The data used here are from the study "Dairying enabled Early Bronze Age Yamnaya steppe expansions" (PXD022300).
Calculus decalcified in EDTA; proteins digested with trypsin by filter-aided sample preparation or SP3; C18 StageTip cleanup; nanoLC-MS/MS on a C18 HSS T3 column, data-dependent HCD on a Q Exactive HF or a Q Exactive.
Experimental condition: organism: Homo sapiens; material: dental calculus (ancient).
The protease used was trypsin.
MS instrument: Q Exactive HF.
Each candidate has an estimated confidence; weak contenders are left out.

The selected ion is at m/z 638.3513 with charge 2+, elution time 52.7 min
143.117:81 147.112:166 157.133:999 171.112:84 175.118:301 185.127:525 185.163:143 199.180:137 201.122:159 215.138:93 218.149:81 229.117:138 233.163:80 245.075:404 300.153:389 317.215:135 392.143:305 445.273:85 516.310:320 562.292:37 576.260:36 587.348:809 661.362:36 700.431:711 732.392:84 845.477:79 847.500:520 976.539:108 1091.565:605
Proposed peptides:
1. ALDEFLAAQVAK: 0.99
Chemical formula: C58H94N14O18 | Monoisotopic mass: 1274.6871 Da | Mass error: +0.8 ppm | Share of listed intensity explained: 87% | Bond coverage: 10 of 11 | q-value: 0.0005 | Neutral mass: 1274.688 Da | Order not fixed by the main ion series: A1-L2
Explained peaks: 147.112 -> y1 +K, 218.149 -> y2 +A, 317.215 -> y3 +V, 445.273 -> y4 +Q, 516.310 -> y5 +A, 587.348 -> y6 +A, 700.431 -> y7 +L, 847.500 -> y8 +F, 976.539 -> y9 +E, 1091.565 -> y10 +D, 185.127 -> b2 +AL, 300.153 -> b3 +D, 576.260 -> b5 +EF, 201.122 -> y2-NH3, 157.133 -> a2, 143.117 -> internal VA-CO, 171.112 -> internal VA, 229.117 -> internal LD, 245.075 -> internal DE, 392.143 -> internal DEF